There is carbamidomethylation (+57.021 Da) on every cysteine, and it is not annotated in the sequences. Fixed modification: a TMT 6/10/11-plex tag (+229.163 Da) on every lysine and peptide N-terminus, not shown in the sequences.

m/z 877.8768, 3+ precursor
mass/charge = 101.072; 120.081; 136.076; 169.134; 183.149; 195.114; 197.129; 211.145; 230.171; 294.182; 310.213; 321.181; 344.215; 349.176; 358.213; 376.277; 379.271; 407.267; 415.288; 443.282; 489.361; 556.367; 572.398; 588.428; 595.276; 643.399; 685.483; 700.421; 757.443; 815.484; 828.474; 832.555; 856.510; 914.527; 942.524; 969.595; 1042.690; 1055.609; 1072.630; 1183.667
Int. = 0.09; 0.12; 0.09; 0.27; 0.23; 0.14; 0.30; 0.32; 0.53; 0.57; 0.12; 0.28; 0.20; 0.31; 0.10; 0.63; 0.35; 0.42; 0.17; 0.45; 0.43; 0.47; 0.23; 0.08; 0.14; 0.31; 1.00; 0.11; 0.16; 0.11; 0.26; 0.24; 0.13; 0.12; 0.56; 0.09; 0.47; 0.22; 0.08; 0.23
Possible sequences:
1. NVLSGQNLQPPVIPLFPVIK (prob. 99%)
Elemental formula: C119[13C]8H209N27[15N]2O30
Monoisotopic mass: 2630.5929 Da
Error: +5.9 ppm
Bond coverage: 15 of 19
From protein: Rap guanine nucleotide exchange factor 2 (Rapgef2, Q8CHG7)
Protein positions: 855-874
Ion assignments:
- imm(Q), 101.072
- imm(F), 120.081
- internal-PV-CO, 169.134
- internal-IP-CO, 183.149
- internal-PP, 195.114
- internal-PV, 197.129
- internal-IP, 211.145
- tag ion, 230.171
- internal-PPV, 294.182
- internal-PVI, 310.213
- b1+, 344.215
- internal-PLF, 358.213
- y1+, 376.277
- internal-PPVI, 407.267
- a2+, 415.288
- b2+, 443.282
- y2+, 489.361
- b3+, 556.367
- y3+, 588.428
- b4+, 643.399
- y4+, 685.483
- b5+, 700.421
- b6+, 828.474
- y5+, 832.555
- a7+, 914.527
- b7+, 942.524
- y7+, 1042.690
- b8+, 1055.609
- b9+, 1183.667

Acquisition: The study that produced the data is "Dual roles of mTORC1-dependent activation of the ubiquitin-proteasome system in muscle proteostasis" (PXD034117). Organism(s): Mus musculus. Recorded for this sample: material: skeletal muscle. The peptides result from digestion with trypsin. Spectra were acquired on Q Exactive HF.